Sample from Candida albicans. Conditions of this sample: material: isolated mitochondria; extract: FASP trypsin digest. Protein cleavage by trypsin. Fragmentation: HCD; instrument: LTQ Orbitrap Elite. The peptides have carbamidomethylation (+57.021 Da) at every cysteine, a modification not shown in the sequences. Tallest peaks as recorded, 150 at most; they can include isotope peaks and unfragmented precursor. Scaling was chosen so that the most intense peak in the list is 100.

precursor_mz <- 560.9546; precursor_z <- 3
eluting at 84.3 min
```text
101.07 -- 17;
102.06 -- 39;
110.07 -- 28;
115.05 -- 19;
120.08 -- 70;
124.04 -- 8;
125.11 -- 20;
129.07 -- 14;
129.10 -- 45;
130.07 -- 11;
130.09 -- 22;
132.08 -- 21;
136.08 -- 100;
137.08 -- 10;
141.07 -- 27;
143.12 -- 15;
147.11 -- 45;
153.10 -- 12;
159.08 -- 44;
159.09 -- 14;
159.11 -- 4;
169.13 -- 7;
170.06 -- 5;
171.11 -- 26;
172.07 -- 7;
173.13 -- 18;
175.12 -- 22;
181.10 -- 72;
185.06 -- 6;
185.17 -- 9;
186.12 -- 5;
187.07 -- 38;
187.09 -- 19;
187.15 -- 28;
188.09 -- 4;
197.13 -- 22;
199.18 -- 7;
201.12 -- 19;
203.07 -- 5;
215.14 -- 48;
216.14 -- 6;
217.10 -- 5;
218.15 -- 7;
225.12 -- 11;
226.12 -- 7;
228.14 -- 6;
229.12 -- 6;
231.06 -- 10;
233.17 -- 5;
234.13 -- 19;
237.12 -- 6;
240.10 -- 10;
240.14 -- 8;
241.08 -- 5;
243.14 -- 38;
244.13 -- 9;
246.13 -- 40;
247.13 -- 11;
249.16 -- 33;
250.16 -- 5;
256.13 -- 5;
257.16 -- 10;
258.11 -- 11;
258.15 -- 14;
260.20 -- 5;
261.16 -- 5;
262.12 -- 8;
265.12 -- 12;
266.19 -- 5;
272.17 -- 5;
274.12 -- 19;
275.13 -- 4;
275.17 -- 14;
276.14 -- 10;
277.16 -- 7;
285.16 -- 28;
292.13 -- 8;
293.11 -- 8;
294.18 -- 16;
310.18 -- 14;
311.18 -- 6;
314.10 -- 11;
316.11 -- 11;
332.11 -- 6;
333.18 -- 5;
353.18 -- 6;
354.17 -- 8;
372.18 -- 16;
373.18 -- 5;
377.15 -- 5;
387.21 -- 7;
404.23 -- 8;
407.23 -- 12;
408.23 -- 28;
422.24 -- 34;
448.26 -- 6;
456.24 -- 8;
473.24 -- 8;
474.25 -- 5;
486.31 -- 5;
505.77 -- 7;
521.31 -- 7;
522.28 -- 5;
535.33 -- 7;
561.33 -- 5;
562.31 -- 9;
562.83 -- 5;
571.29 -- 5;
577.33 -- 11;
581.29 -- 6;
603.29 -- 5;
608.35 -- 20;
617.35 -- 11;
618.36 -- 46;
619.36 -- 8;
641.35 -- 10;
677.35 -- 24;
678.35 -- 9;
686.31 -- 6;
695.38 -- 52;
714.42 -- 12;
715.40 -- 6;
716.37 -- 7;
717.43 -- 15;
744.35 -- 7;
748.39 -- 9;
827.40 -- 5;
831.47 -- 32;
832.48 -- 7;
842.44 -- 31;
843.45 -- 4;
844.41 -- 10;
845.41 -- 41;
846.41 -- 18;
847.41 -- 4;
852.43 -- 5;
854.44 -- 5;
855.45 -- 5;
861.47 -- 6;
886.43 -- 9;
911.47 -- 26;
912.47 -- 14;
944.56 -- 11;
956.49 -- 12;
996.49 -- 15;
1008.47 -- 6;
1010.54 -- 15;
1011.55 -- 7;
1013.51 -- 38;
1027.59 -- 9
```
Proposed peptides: {"GEEIEIVGGFDKPYK": "99%"}
Modified residues: none | Chemical formula: C77H117N17O25 | Calculated monoisotopic mass: 1679.8407 Da | Explained intensity: 29% | Bond coverage: 9 of 14 | Protein: Elongation factor Tu (TUF1, Q5ABC3) | Residues: 266-280 | Species: Candida albicans | Precursor neutral mass: 1679.842 Da
Peak annotations: imm(Y) = 136.08 | imm(F) = 120.08 | y1 = 147.11 | y1-H2O = 129.10 | a2 = 159.08 | imm(E) = 102.06 | b10-H2O = 1013.51 | b2 = 187.07 | y8 = 911.47 | b13-H2O 2+ = 677.35 | y1-NH3 = 130.09 | EEI internal = 372.18 | y9 = 1010.54 | y8 M+1 = 912.47 | y2 = 310.18 | y3 = 407.23 | b3 = 316.11 | imm(Y) M+1 = 137.08 | GGF internal = 262.12 | y8 2+ = 456.24 | EEI-H2O internal = 354.17 | y9 2+ = 505.77 | y9 M+1 = 1011.55 | y4 = 535.33 | EEI internal M+1 = 373.18 | GGFD internal = 377.15 | y7 = 854.44 | y7 M+1 = 855.45